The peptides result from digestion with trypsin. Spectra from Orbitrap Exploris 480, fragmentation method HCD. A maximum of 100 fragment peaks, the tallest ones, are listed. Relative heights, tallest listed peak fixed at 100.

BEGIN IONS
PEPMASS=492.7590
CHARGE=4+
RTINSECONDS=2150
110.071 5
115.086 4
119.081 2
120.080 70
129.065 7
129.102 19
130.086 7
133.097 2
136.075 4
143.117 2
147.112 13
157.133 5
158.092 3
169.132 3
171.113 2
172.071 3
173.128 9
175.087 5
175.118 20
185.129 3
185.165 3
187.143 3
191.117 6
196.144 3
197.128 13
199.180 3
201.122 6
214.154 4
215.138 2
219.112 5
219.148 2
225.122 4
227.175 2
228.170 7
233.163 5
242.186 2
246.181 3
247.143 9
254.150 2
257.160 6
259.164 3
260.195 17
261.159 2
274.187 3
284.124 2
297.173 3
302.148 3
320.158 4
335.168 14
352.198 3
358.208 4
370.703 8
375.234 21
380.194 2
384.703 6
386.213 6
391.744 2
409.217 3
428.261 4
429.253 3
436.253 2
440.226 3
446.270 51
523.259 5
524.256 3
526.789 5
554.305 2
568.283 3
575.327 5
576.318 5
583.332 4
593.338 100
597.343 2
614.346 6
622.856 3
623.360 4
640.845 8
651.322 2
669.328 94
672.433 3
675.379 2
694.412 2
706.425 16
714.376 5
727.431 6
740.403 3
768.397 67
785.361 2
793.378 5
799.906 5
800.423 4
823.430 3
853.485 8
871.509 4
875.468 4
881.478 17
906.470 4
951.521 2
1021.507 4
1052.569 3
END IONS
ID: QLGAGNFDITKYREDIK
Confidence: almost certain, 99%
PTMs: none
Chemical formula: C87H138N24O28
Calculated mass: 1967.0112 Da
Share of listed intensity explained: 21%
Bonds covered: 9 of 16
Observed mass: 1967.007 Da
Peak labels: 147.112 [y1], 260.195 [y2], 823.430 [y6], 951.521 [y7], 1052.569 [y8], 526.789 [y8^2], 583.332 [y9^2], 640.845 [y10^2], 714.376 [y11^2], 799.906 [y13^2], 129.102 [y1-H2O], 130.086 [y1-NH3], 242.186 [y2-H2O], 225.122 [b2-NH3], 352.198 [b4-H2O], 409.217 [b5-H2O], 523.259 [b6-H2O], 785.361 [b8-H2O], 214.154 [a2], 120.080 [imm. F], 136.075 [imm. Y]
Looks chimeric with: TQRPADVIFATVR/3 at m/z 491.94, with 175.118 [y1], 274.187 [y2], 375.234 [y3], 386.213 [b3], 446.270 [y4], 554.305 [b5], 593.338 [y5], 669.328 [b6], 706.425 [y6], 768.397 [b7], 881.478 [b8]